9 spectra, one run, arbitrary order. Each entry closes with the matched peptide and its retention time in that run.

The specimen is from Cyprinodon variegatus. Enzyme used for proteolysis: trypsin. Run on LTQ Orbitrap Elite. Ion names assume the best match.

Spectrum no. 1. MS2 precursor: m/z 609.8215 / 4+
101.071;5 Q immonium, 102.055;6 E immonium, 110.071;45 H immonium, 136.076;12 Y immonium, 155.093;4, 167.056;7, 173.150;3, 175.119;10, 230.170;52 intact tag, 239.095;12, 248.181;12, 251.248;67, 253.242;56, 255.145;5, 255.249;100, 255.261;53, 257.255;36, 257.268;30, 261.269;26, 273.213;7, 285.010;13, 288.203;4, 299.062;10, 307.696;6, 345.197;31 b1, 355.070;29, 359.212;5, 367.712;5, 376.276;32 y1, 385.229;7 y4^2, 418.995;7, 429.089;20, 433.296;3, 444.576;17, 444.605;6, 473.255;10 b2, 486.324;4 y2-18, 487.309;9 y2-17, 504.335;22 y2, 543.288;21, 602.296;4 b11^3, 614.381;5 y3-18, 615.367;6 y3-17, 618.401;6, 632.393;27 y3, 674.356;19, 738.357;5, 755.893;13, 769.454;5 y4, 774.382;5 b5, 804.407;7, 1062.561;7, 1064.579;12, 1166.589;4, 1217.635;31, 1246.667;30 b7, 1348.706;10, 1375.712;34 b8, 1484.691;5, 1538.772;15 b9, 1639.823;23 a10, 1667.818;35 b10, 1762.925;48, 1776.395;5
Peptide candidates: {"(+229.16)-N(+0.98)QTAEK(+229.16)DEYEHQQK(+229.16)": "almost certain, 99%"}
Elution time: 61.9 minutes

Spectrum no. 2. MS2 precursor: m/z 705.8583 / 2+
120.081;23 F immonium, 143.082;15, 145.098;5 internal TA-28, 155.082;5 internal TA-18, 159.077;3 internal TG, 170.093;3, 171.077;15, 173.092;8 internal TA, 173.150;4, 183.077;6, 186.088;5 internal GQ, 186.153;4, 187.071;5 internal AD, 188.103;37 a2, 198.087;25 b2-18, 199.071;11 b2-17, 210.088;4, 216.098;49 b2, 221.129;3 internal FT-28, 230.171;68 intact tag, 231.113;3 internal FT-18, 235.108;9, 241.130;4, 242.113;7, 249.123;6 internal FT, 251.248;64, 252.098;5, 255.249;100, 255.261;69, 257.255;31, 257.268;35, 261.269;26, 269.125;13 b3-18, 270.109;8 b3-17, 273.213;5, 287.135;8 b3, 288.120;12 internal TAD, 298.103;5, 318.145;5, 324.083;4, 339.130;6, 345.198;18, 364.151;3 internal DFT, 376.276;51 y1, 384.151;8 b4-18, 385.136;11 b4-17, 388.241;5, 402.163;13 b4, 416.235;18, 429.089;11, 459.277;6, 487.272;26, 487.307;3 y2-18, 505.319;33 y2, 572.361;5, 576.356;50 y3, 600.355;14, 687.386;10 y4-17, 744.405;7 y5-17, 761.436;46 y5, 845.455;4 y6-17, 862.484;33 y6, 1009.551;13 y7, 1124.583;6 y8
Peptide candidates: {"NTADFTGQAEK(+229.16)": "almost certain, 99%"}
Elution time: 64.2 minutes

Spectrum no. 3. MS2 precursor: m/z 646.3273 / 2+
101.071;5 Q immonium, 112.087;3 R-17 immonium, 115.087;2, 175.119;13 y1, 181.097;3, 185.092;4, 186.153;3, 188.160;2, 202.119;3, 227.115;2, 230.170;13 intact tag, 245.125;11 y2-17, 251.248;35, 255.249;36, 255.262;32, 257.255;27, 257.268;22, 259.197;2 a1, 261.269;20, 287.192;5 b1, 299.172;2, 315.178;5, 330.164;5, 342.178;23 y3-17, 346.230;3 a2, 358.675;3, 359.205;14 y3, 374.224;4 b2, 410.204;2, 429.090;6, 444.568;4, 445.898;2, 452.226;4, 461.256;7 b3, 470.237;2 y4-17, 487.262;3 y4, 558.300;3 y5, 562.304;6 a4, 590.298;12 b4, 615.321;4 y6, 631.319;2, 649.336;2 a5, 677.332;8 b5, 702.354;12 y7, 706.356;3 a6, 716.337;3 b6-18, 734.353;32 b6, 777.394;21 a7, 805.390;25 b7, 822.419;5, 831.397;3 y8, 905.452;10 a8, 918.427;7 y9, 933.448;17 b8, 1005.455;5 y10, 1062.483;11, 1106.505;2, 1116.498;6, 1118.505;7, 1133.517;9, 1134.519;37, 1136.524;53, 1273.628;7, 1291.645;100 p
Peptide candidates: {"(+229.16)-GSSESGAQPSR": "almost certain, 99%"}
Elution time: 30.8 minutes

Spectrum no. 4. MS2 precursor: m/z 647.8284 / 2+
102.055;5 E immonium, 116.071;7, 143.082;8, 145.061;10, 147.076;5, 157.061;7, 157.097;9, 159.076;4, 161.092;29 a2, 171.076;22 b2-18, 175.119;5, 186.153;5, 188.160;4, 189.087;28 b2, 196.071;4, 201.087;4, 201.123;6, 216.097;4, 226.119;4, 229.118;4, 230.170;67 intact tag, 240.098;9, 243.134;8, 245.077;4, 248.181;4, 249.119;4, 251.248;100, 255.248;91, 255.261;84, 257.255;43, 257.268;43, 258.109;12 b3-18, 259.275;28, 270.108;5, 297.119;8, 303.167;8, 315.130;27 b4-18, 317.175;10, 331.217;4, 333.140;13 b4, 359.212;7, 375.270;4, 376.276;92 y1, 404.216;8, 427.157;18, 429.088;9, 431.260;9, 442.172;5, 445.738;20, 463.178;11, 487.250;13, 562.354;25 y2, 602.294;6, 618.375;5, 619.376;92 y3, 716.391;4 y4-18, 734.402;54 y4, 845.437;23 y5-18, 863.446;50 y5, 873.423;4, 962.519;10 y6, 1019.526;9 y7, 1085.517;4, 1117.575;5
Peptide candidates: {"TSSGVEDGWK(+229.16)": "almost certain, 99%"}
Elution time: 73.5 minutes

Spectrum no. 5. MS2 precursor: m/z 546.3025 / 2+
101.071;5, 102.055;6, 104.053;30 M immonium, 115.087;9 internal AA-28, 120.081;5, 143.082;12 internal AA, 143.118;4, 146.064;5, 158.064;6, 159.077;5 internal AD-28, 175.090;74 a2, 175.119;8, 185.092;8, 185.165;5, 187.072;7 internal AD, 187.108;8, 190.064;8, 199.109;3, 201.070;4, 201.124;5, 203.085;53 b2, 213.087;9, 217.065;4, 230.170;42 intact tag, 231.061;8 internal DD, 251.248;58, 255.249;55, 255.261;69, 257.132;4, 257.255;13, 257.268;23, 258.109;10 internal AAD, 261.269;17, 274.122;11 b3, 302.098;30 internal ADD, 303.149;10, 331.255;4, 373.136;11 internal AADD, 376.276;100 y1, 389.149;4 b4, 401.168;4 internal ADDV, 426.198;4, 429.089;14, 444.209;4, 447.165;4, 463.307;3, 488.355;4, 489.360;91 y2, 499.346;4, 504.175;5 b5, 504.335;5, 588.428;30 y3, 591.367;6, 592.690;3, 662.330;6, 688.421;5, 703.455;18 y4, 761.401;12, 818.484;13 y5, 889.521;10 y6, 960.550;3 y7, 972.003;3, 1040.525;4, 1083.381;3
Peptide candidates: {"MAADDVIK(+229.16)": "almost certain, 99%"}
Elution time: 76.0 minutes

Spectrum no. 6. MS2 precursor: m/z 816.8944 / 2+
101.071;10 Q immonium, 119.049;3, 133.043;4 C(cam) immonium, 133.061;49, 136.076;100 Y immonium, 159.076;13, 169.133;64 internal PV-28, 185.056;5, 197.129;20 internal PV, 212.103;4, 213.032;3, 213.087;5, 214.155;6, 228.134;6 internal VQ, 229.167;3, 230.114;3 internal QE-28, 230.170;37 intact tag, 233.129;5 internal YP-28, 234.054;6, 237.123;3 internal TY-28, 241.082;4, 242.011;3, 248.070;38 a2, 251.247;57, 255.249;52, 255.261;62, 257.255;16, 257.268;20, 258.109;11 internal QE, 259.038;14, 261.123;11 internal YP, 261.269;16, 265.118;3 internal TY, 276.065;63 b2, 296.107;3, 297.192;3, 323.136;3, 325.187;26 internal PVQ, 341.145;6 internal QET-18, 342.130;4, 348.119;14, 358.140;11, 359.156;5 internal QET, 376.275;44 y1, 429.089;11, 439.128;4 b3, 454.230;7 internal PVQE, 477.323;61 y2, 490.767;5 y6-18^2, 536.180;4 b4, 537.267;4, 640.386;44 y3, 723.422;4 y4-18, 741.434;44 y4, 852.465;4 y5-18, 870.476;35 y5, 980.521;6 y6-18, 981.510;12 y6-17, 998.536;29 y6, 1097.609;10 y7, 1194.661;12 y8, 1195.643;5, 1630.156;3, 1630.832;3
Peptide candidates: {"DC(+57.02)YPVQETYTK(+229.16)": "almost certain, 99%"}
Elution time: 86.6 minutes

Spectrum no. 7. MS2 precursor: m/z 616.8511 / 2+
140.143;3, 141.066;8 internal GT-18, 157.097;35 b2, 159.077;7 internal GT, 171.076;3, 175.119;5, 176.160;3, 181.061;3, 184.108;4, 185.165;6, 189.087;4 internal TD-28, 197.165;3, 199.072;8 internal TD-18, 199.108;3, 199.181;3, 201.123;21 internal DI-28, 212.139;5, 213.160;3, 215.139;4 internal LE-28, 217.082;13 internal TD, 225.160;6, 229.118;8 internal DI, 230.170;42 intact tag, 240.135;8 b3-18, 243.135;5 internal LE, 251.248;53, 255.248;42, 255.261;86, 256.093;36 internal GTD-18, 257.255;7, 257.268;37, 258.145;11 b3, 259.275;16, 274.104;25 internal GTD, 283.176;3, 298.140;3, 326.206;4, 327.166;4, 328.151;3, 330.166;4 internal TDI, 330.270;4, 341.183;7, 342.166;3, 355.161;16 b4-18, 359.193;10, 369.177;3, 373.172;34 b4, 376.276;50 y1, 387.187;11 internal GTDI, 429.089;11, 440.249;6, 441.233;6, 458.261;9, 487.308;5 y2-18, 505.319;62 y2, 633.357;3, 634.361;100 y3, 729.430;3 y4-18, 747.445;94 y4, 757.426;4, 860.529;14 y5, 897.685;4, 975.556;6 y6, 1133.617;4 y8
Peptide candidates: {"VGTDILEEK(+229.16)": "almost certain, 99%"}
Elution time: 92.8 minutes

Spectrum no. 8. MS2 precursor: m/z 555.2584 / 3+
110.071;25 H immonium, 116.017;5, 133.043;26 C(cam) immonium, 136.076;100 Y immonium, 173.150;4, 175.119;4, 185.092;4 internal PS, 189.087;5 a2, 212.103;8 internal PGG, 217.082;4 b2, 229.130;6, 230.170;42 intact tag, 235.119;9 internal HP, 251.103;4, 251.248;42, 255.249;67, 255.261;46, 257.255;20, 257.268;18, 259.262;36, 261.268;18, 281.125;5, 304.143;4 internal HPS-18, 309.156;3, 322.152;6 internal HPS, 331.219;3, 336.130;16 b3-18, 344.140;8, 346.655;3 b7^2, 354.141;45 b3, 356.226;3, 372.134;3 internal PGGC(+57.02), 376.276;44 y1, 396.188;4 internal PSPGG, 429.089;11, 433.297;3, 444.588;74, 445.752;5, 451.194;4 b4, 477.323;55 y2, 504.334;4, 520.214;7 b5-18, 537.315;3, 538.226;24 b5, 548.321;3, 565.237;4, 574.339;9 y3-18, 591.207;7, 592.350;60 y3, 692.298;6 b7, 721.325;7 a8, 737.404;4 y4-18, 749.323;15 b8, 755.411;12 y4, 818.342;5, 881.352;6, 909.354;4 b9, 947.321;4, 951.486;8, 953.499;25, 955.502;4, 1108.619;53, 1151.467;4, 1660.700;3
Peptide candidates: {"SEHPSPGGC(+57.02)YDTK(+229.16)": "almost certain, 99%"}
Elution time: 43.7 minutes

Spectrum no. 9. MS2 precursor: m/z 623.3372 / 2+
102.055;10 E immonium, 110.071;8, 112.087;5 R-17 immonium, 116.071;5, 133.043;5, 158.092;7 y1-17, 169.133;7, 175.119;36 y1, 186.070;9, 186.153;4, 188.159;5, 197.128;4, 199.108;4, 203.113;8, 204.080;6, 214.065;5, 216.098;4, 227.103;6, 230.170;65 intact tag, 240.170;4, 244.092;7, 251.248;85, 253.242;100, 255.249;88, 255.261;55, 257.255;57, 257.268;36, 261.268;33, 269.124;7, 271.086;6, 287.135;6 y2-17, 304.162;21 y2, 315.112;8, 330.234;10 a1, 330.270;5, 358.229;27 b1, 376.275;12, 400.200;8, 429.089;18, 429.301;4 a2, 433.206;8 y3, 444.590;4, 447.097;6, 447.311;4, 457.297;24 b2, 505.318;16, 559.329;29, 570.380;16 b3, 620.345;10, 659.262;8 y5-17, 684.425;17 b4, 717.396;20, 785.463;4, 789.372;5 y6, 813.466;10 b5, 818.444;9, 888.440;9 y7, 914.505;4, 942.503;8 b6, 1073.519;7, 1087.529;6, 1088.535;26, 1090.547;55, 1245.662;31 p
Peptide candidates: {"(+229.16)-QVLNEEER": "almost certain, 99%"}
Elution time: 57.8 minutes